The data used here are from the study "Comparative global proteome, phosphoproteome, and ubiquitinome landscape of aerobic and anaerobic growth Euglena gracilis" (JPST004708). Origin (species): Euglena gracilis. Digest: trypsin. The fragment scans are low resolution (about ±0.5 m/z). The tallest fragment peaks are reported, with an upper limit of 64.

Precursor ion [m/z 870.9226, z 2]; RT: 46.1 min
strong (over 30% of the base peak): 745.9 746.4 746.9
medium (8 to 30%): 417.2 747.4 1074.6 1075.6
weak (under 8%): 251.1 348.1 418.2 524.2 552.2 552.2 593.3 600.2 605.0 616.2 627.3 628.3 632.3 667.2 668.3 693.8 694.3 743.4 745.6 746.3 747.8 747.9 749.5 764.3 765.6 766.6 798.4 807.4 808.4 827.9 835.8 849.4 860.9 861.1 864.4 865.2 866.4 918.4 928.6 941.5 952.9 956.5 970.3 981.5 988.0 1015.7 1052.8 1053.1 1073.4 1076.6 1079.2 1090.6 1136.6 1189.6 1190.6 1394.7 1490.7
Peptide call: SYPGFDPLGLTTEDTK (confidence 99%)
Modified residues: none; Precursor mass error: +3.0 ppm; Explained intensity: 39%; From protein: Chloroplast light-harvesting complex I protein (Lhca5, A8HPC6); Order not fixed by the main ion series: S1-Y2, P3-F5, P7-L8, G9-L10, T12-K16
Ions assigned:
b2 251.1
a5 524.2
b5 552.2
y5 593.3
y6 694.3
y14++ 745.9
a8 849.4
y8 864.4
y10 1074.6
y10 isotope 1075.6
y11 1189.6
y14 1490.7